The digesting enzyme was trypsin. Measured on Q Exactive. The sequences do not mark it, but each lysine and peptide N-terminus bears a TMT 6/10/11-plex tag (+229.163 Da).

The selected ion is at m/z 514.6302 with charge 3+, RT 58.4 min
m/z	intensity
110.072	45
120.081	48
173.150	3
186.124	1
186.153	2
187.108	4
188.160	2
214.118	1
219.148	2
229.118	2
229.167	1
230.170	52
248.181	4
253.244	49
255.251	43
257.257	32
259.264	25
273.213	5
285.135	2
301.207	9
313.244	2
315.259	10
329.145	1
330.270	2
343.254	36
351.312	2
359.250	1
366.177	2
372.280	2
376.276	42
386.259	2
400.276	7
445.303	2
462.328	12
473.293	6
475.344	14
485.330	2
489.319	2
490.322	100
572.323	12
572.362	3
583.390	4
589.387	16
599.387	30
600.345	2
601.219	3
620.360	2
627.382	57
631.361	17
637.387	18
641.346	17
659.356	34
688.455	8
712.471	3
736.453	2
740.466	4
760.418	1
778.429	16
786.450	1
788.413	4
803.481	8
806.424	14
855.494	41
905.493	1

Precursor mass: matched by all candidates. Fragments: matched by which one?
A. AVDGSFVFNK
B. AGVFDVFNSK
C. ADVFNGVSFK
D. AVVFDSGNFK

Answer: A (AVDGSFVFNK). Count of matched b and y ions: 10 for A, 2 for B, 2 for C and 5 for D.

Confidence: confident
What each peak is: 490.322 y(2); 230.170 cleaved tag; 120.081 imm F; 376.276 y(1); 659.356 b(5); 637.387 y(3); 631.361 a(5); 641.346 b(5)-H2O; 778.429 a(6); 806.424 b(6); 572.323 b(4); 301.207 b(1); 400.276 b(2); 473.293 y(2)-NH3; 273.213 a(1); 788.413 b(6)-H2O; 372.280 a(2); 736.453 y(4); 620.360 y(3)-NH3; 359.250 y(1)-NH3; 905.493 b(7)
Probable second peptide in the scan: LFHIDVNVK (3+), giving 475.344 y(2); 589.387 y(3); 627.382 b(3); 688.455 y(4); 740.466 b(4); 803.481 y(5); 855.494 b(5)